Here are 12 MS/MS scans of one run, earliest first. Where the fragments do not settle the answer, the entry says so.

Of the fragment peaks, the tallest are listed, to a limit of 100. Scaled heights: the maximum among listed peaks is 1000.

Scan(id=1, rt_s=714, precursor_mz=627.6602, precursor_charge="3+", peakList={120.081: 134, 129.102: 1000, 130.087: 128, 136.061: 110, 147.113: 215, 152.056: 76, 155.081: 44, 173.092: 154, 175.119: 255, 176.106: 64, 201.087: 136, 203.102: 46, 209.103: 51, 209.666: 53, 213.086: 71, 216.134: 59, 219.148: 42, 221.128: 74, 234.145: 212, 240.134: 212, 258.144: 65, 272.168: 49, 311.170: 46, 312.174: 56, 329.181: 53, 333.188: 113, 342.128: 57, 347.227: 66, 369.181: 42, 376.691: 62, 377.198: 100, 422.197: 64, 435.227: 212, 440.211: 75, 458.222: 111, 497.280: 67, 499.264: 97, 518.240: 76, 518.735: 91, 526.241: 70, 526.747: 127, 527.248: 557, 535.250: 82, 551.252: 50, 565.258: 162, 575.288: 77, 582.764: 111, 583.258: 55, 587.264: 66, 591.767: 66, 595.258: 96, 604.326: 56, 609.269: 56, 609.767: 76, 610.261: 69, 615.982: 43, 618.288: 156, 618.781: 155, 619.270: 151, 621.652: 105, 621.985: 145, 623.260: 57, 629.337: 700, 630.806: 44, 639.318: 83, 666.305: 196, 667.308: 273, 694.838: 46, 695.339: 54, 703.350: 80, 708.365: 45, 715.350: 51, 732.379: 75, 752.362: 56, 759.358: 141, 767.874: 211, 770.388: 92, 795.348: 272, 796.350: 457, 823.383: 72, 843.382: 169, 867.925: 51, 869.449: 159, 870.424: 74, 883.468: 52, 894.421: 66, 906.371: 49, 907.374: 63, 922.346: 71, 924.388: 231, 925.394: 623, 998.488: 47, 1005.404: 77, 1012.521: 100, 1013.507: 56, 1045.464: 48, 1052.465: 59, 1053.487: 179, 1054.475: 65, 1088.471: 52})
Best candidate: QGGR(+14.02)GAGATLEHQQEISK
Estimated probability: 75%
Next best: none of these (25%)
Assigned peaks: y1 (147.113); y2 (234.145); y3 (347.227); y5 (604.326); y6 (732.379); y7 (869.449); y7(2+) (435.227); y8 (998.488); b9 (770.388); b10 (883.468); b11 (1012.521); b12(2+) (575.288); b13(2+) (639.318); b14(2+) (703.350); b15(2+) (767.874); b17(2+) (867.925); y1-H2O (129.102); y1-NH3 (130.087); y2-H2O (216.134); y6-NH3 (715.350); b9-H2O(2+) (376.691); b13-NH3(2+) (630.806); b14-NH3(2+) (694.838); b15-NH3(2+) (759.358); parent-H2O(3+) (621.652); parent-NH3(3+) (621.985); internal QEIS (458.222); b14-NH3(2+) M+1 (695.339)

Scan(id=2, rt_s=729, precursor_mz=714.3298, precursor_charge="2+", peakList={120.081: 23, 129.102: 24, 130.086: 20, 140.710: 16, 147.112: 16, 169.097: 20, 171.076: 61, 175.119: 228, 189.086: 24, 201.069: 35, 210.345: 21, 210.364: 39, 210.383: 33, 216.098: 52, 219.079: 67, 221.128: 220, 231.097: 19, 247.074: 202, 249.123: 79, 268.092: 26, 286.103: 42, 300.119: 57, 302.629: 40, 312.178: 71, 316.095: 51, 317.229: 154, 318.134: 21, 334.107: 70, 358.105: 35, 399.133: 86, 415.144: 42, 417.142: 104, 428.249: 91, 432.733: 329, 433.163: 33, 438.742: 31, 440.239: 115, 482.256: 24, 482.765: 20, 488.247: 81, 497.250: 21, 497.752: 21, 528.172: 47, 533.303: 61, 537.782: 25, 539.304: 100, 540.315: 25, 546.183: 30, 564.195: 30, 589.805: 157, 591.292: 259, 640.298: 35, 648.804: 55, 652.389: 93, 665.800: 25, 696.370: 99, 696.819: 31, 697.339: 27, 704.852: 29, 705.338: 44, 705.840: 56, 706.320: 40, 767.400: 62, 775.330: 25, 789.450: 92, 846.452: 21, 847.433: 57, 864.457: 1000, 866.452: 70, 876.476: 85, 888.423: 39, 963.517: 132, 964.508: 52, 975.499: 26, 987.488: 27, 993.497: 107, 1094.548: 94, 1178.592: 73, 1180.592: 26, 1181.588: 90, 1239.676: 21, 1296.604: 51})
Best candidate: MDSTEPAYSEK(+14.02)R
Estimated probability: 90%
Theoretical neutral mass: 1426.6398 Da | Error: +3.6 ppm | Explained intensity: 57% | Order taken from the database: S9-E10
Assigned peaks: y1 (175.119); y2 (317.229); y4 (533.303); y5 (696.370); y6 (767.400); y7 (864.457); y7(2+) (432.733); y8 (993.497); y8(2+) (497.250); y9 (1094.548); y10 (1181.588); y10(2+) (591.292); y11 (1296.604); y11(2+) (648.804); b2 (247.074); b3 (334.107); b5 (564.195); y7-H2O (846.452); y7-NH3 (847.433); y8-H2O(2+) (488.247); y11-NH3(2+) (640.298); b3-H2O (316.095); b4-H2O (417.142); b5-H2O (546.183); a2 (219.079); internal PA (169.097); internal ST-H2O (171.076); internal ST (189.086); internal TE (231.097); y8(2+) M+1 (497.752)

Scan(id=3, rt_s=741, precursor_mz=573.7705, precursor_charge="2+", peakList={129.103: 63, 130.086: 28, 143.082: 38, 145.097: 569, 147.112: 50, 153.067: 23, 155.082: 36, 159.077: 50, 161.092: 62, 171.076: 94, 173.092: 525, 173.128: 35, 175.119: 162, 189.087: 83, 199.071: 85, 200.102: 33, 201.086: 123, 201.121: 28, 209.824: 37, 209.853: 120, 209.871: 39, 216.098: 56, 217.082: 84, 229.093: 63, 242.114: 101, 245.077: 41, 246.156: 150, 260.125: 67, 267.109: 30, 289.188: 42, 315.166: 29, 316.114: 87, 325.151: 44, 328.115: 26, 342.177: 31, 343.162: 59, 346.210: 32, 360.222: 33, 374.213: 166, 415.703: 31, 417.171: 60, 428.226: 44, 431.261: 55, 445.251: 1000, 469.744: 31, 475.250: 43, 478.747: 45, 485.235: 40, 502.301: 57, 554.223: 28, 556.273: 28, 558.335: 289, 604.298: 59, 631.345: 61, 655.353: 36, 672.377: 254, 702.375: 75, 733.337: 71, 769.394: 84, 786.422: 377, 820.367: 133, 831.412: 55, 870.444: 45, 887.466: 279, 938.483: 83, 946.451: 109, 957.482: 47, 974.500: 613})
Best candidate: AEDEAEAAAAAK
Estimated probability: 99%
Theoretical neutral mass: 1145.5200 Da | Error: +5.6 ppm | Explained intensity: 18% | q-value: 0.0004 | Order taken from the database: A1-E2
Assigned peaks: y1 (147.112); y3 (289.188); y4 (360.222); y5 (431.261); y6 (502.301); y7 (631.345); y8 (702.375); y9 (831.412); y10 (946.451); b2 (201.086); b3 (316.114); y1-H2O (129.103); y1-NH3 (130.086); y2-NH3 (201.121); a2 (173.092)

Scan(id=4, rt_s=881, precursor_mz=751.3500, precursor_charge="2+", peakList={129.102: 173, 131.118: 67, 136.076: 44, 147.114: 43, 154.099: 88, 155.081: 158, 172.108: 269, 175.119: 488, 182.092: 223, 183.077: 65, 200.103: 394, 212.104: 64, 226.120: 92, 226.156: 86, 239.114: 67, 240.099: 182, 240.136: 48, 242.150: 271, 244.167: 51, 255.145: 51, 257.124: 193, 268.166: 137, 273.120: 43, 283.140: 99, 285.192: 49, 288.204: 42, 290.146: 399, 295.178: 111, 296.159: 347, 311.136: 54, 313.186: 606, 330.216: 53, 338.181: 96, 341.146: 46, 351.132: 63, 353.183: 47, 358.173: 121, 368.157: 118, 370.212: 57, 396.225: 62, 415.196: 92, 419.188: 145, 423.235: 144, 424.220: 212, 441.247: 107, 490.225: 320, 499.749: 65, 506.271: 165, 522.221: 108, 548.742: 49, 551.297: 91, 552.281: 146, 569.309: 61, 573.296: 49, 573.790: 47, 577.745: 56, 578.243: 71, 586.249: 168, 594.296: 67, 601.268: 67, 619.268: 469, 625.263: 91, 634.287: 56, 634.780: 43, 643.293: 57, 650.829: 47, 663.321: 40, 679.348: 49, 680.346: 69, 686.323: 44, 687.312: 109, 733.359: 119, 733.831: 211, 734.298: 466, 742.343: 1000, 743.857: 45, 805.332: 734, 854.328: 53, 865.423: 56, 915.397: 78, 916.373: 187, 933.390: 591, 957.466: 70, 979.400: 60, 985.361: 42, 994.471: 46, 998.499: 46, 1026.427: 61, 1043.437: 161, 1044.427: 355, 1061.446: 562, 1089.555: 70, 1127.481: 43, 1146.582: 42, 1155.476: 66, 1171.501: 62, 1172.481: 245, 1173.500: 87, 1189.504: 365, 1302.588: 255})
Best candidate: QALQQQADEAEDR
Estimated probability: 99%
Theoretical neutral mass: 1500.6805 Da | Error: +3.3 ppm | Explained intensity: 69% | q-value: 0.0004 | Order taken from the database: none
Assigned peaks: y1 (175.119); y2 (290.146); y3 (419.188); y4 (490.225); y5 (619.268); y6 (734.298); y7 (805.332); y8 (933.390); y9 (1061.446); y10 (1189.504); y11 (1302.588); y12(2+) (687.312); b2 (200.103); b3 (313.186); b4 (441.247); b5 (569.309); y2-NH3 (273.120); y9-H2O (1043.437); y9-NH3 (1044.427); y9-H2O(2+) (522.221); y10-H2O (1171.501); y10-NH3 (1172.481); y10-H2O(2+) (586.249); b2-H2O (182.092); b2-NH3 (183.077); b3-H2O (295.178); b3-NH3 (296.159); b4-H2O (423.235); b4-NH3 (424.220); b5-H2O (551.297); b5-NH3 (552.281); b6-H2O (679.348); b8-H2O (865.423); a2 (172.108); a3 (285.192); parent-H2O(2+) (742.343); internal LQ (242.150); internal QQ (257.124)

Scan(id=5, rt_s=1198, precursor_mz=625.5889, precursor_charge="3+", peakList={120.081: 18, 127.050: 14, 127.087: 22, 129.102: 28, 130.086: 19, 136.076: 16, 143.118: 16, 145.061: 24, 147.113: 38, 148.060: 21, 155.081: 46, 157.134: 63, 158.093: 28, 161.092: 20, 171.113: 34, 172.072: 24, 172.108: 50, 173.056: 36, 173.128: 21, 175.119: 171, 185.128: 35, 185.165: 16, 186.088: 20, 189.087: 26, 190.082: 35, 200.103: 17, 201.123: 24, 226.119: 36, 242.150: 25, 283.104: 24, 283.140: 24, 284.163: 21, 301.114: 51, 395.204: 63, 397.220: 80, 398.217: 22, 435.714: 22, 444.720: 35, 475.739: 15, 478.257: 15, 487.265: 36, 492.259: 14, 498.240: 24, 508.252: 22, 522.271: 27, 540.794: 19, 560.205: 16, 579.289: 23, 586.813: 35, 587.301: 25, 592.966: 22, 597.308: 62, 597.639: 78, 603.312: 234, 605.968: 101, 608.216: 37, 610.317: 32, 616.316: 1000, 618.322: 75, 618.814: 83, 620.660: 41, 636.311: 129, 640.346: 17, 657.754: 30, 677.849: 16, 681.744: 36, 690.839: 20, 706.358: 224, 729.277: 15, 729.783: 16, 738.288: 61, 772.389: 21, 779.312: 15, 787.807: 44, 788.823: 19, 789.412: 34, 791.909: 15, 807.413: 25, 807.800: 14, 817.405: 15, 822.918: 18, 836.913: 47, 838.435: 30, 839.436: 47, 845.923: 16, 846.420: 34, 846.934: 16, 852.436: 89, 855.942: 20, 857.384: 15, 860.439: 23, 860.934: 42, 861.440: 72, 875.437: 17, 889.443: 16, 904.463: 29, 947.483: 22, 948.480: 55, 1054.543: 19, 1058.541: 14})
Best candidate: DGQVINETSQHHDDLE with a potassium ion in place of a proton (+37.956 Da) (unlocalised)
Estimated probability: 40%
Next best: none of these (60%)
Assigned peaks: y1 (148.060); y9(2+) (560.205); y11(2+) (681.744); y12(2+) (738.288); y13(2+) (787.807); b2 (173.056); b3 (301.114); b8 (857.384); b14(2+) (807.800); y12-H2O(2+) (729.277); y12-NH3(2+) (729.783); y13-NH3(2+) (779.312); b3-H2O (283.104); a2 (145.061)

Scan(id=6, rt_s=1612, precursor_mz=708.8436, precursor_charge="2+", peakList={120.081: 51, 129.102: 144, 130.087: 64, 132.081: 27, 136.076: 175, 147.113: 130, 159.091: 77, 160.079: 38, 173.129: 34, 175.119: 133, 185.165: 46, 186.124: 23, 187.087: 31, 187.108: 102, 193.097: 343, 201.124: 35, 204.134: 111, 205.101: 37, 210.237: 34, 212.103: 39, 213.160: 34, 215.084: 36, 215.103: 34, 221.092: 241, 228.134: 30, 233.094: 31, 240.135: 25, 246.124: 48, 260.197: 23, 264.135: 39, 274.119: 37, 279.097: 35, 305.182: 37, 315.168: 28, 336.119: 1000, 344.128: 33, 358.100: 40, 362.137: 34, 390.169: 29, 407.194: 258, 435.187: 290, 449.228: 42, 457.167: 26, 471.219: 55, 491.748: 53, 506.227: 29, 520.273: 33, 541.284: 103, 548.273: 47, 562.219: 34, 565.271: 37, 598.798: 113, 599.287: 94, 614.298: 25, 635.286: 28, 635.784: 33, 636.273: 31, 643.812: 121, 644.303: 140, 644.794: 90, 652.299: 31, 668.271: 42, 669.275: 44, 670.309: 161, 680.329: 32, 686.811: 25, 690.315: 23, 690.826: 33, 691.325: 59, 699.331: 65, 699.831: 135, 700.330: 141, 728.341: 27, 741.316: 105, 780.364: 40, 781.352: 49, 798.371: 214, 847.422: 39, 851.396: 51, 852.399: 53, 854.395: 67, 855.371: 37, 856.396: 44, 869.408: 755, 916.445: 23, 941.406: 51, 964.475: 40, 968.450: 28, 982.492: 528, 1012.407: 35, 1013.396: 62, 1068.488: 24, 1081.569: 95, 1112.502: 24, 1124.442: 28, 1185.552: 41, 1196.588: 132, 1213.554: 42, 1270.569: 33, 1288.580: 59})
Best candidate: none found

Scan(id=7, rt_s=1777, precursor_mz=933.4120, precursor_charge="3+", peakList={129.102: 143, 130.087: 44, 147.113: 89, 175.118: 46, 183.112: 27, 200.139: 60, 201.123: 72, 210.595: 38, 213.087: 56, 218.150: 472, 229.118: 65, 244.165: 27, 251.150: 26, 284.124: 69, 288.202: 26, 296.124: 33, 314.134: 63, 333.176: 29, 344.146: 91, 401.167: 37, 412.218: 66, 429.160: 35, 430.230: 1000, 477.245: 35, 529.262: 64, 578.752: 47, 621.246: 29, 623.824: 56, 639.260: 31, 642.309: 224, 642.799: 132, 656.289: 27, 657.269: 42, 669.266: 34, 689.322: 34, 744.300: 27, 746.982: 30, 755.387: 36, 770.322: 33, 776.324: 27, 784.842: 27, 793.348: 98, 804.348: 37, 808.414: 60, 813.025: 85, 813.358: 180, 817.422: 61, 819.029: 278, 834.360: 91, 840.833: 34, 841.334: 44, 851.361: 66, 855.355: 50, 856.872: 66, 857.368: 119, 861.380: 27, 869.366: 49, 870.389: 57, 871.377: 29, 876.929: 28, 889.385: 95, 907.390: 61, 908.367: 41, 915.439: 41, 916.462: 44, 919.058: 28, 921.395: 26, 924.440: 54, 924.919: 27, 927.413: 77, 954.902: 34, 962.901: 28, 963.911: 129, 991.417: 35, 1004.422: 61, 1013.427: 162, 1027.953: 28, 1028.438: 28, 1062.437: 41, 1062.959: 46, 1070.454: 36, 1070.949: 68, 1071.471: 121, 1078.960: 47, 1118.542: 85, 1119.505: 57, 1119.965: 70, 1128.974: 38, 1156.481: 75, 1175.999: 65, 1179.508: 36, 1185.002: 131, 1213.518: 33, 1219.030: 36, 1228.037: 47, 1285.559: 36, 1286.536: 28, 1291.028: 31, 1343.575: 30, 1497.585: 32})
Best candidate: IDDPTDSKPEDWDKPEHIPDPDAK with a calcium ion in place of two protons (+37.947 Da); the site is not settled
Estimated probability: 90%
Assigned peaks: y1 (147.113); y2 (218.150); y3 (333.176); y4 (430.230); y6 (642.309); y7 (755.387); y10 (1156.481); y10(2+) (578.752); y11(2+) (642.799); y13(2+) (793.348); y16(2+) (963.911); y17(2+) (1027.953); y18(2+) (1071.471); y19(2+) (1128.974); y20(2+) (1179.508); y21(2+) (1228.037); y21(3+) (819.029); y22(2+) (1285.559); y22(3+) (857.368); b2 (229.118); b3 (344.146); b6 (657.269); b7 (744.300); b11 (1213.518); b15(2+) (870.389); b18(2+) (1078.960); b20(2+) (1185.002); b22(2+) (1291.028); y1-H2O (129.102); y1-NH3 (130.087); y2-H2O (200.139); y4-H2O (412.218); y13-NH3(2+) (784.842); y16-H2O(2+) (954.902); y18-NH3(2+) (1062.959); y19-H2O(2+) (1119.965); y21-H2O(2+) (1219.030); b6-H2O (639.260); b13-NH3 (1497.585); b14-NH3(2+) (813.358); b15-H2O(2+) (861.380); b18-NH3(2+) (1070.454); b20-H2O(2+) (1175.999); a2 (201.123); parent-H2O(3+) (927.413); internal DP (213.087); internal HI (251.150); internal PDA (284.124); internal DPT-H2O (296.124); internal DPT (314.134); internal PTDS (401.167); internal DDPT (429.160); internal PTDSK (529.262); b18-NH3(2+) M+1 (1070.949)

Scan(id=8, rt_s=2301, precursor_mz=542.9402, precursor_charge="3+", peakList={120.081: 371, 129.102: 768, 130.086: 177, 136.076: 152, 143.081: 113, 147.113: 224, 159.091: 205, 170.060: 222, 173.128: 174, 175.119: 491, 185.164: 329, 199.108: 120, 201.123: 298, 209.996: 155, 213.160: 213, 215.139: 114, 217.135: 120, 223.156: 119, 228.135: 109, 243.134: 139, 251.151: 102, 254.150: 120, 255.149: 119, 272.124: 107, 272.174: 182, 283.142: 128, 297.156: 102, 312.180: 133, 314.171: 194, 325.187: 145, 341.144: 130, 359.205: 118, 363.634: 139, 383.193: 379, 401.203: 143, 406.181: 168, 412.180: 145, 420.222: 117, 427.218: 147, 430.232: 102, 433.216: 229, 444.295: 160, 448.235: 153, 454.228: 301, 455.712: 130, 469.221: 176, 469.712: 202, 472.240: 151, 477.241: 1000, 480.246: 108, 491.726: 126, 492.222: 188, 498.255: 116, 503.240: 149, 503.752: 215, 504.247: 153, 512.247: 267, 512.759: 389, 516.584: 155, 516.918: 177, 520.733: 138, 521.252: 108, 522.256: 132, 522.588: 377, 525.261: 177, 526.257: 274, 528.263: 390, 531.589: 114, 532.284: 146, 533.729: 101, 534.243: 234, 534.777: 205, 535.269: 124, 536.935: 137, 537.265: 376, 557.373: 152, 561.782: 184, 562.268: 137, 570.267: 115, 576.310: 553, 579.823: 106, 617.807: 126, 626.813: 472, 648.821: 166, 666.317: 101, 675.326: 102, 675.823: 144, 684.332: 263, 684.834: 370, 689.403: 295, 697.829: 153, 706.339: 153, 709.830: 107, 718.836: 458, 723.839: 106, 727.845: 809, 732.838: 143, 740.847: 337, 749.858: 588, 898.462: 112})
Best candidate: KSDIDEIVLVGGSTR, carrying a calcium ion in place of two protons (+37.947 Da) at an undetermined site
Estimated probability: 90%
Assigned peaks: y1 (175.119); y4 (420.222); y5 (477.241); y6 (576.310); y7 (689.403); y10(2+) (534.777); y12(2+) (648.821); y13(2+) (706.339); y14(2+) (749.858); b6(2+) (363.634); b8(2+) (469.712); b9(2+) (526.257); y13-NH3(2+) (697.829); y14-H2O(2+) (740.847); b2-NH3 (199.108); b4-NH3 (427.218); parent-H2O(3+) (536.935); parent-NH3(3+) (537.265)

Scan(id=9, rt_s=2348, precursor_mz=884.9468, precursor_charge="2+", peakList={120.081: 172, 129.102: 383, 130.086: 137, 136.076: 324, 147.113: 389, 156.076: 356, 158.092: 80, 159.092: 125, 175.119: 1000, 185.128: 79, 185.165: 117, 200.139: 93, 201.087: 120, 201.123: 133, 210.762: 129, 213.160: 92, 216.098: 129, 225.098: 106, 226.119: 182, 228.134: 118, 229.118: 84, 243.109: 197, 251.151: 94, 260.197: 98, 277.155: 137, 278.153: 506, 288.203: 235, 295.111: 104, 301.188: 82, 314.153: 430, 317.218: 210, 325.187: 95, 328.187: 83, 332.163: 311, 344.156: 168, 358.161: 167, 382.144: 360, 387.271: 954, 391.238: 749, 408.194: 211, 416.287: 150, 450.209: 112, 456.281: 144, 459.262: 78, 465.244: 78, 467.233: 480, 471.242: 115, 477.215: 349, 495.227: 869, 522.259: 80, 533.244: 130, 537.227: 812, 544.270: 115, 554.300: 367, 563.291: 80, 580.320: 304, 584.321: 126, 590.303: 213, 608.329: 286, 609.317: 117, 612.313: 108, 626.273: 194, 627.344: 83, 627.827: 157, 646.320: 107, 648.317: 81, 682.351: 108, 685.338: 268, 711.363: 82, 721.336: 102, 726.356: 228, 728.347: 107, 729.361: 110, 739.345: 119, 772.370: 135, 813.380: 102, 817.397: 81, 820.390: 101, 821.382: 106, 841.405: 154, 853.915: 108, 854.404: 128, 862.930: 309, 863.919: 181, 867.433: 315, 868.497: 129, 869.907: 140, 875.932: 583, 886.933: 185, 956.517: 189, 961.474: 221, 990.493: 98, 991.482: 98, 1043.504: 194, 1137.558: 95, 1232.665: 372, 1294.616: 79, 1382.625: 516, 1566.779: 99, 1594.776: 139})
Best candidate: IAQSDYIPTQQDVLR and a sodium ion in place of a proton (+21.982 Da), position not fixed by the fragments
Estimated probability: 90%
Assigned peaks: y1 (175.119); y2 (288.203); y3 (387.271); y8 (956.517); y10 (1232.665); y11(2+) (685.338); b2 (185.128); b5 (537.227); b7 (813.380); b12 (1382.625); b14 (1594.776); y1-NH3 (158.092); y10-NH3(2+) (608.329); a14 (1566.779); parent-H2O(2+) (875.932); internal DVL (328.187); imm. Y (136.076)

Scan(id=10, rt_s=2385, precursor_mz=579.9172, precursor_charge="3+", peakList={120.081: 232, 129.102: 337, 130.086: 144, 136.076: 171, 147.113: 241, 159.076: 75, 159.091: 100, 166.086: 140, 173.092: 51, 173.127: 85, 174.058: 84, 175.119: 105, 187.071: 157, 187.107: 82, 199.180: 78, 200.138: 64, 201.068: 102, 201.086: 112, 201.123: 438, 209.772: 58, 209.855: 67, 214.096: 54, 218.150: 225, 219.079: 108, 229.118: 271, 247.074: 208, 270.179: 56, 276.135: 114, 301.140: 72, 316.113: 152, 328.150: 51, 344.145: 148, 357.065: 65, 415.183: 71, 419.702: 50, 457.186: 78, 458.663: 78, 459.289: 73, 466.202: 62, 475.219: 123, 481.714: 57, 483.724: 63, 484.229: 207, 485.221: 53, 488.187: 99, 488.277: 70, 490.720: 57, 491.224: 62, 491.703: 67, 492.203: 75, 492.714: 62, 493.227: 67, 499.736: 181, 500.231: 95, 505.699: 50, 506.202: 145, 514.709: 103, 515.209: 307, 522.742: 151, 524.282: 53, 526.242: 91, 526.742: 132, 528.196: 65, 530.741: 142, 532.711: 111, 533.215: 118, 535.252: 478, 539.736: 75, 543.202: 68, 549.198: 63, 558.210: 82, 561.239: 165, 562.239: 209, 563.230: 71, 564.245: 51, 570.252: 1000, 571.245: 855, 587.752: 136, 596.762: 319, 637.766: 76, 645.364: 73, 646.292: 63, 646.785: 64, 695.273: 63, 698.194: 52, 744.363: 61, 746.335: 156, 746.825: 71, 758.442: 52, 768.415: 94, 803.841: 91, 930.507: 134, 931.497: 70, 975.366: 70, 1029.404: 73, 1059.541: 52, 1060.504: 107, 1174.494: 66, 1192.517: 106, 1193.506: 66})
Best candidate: MDAEVPDVNIEGPDAK with a calcium ion in place of two protons (+37.947 Da) (unlocalised)
Estimated probability: 40%
Next best: none of these (60%)
Assigned peaks: y1 (147.113); y2 (218.150); y11 (1192.517); y11(2+) (596.762); y12(2+) (646.292); y14(2+) (746.335); y15(2+) (803.841); b2 (247.074); y1-H2O (129.102); y1-NH3 (130.086); y2-H2O (200.138); y2-NH3 (201.123); y11-H2O (1174.494); y11-H2O(2+) (587.752); a2 (219.079)

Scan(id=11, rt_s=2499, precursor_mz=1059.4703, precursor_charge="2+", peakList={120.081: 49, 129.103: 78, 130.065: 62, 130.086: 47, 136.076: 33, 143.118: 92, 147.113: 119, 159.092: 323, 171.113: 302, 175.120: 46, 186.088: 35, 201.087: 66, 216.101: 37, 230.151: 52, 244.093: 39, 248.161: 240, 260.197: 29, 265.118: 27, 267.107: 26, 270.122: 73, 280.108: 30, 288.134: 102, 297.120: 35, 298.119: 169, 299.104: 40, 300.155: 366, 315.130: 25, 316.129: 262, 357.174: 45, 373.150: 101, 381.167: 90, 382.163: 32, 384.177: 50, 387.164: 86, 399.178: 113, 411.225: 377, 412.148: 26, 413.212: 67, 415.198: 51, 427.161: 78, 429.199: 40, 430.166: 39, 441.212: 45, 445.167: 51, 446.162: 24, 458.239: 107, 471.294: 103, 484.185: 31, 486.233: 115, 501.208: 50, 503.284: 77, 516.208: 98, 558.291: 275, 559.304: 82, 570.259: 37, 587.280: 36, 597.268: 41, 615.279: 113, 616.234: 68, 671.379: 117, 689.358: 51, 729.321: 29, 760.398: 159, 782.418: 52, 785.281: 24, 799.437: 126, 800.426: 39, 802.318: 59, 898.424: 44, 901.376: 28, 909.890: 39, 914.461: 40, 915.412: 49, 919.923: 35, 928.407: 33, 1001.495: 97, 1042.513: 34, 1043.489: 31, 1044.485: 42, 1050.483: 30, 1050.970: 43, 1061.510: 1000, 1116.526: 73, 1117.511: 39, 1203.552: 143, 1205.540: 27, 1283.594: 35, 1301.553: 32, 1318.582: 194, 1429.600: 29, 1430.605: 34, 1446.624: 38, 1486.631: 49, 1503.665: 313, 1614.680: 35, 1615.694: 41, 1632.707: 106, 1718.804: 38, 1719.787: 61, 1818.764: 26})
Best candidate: VAEWEGQDSDSDQLFYTK
Estimated probability: 99%
Theoretical neutral mass: 2116.9225 Da | Error: +1.7 ppm | Explained intensity: 62% | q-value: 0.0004 | Order taken from the database: V1-A2
Assigned peaks: y1 (147.113); y2 (248.161); y3 (411.225); y4 (558.291); y5 (671.379); y6 (799.437); y7 (914.461); y8 (1001.495); y9 (1116.526); y10 (1203.552); y11 (1318.582); y12 (1446.624); y13 (1503.665); y14 (1632.707); y15 (1818.764); y15(2+) (909.890); b2 (171.113); b3 (300.155); b4 (486.233); b5 (615.279); y1-H2O (129.103); y1-NH3 (130.086); y2-H2O (230.151); y6-NH3 (782.418); y11-NH3 (1301.553); y12-NH3 (1429.600); y13-NH3 (1486.631); y14-H2O (1614.680); y14-NH3 (1615.694); y15-NH3(2+) (901.376); b5-H2O (597.268); a2 (143.118); a4 (458.239); a5 (587.280); internal GQ (186.088); internal AE (201.087); internal QD (244.093); internal YT (265.118); internal EW-CO (288.134); internal EGQ-H2O (297.120); internal EW-H2O (298.119); internal EGQ (315.130); internal EW (316.129); internal DQL (357.174); internal WEG (373.150); internal AEW (387.164); internal WEGQ (501.208); internal AEWE (516.208); imm. F (120.081); imm. Y (136.076); imm. W (159.092); y12-NH3 M+1 (1430.605)

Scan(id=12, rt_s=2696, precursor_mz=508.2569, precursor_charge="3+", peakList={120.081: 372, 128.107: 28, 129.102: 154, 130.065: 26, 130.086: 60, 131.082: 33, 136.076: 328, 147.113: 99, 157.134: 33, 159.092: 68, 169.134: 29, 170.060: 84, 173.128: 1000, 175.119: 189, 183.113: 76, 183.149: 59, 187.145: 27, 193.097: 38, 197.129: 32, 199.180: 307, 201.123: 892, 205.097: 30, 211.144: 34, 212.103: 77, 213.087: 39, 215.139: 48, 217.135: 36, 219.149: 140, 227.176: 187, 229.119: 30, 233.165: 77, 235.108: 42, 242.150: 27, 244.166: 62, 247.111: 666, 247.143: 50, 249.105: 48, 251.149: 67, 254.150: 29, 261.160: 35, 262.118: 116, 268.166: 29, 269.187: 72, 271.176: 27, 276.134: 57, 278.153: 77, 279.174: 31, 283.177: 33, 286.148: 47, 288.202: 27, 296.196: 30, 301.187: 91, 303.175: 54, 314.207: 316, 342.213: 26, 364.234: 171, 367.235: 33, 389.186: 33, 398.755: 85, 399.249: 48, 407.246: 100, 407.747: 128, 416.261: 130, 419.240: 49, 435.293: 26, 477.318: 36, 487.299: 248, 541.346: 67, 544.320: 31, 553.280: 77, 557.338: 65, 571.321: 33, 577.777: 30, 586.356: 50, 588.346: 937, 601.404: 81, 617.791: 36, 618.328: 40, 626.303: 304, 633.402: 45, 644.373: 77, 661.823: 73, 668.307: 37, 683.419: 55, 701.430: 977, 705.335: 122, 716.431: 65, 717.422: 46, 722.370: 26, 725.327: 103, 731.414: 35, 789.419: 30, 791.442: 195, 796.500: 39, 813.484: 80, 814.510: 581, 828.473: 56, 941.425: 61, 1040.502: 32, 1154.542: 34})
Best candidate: ISAPNVDFNLEGPK with a sodium ion in place of a proton (+21.982 Da); the site is not settled
Estimated probability: 90%
Assigned peaks: y1 (147.113); y2 (244.166); y3 (301.187); y9 (1040.502); y10 (1154.542); y10(2+) (577.777); y11(2+) (626.303); y12(2+) (661.823); y13(2+) (705.335); b2 (201.123); y1-H2O (129.102); y1-NH3 (130.086); y3-H2O (283.177); y11-NH3(2+) (617.791); b2-H2O (183.113); b3-H2O (254.150); a2 (173.128); imm. F (120.081)

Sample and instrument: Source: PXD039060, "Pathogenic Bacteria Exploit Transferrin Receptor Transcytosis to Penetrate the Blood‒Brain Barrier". Organism of origin: Homo sapiens. The sample: strain: HBMEC (human brain microvascular endothelial cells). The sample was digested using trypsin. Which instrument and fragmentation? Q Exactive HF and HCD.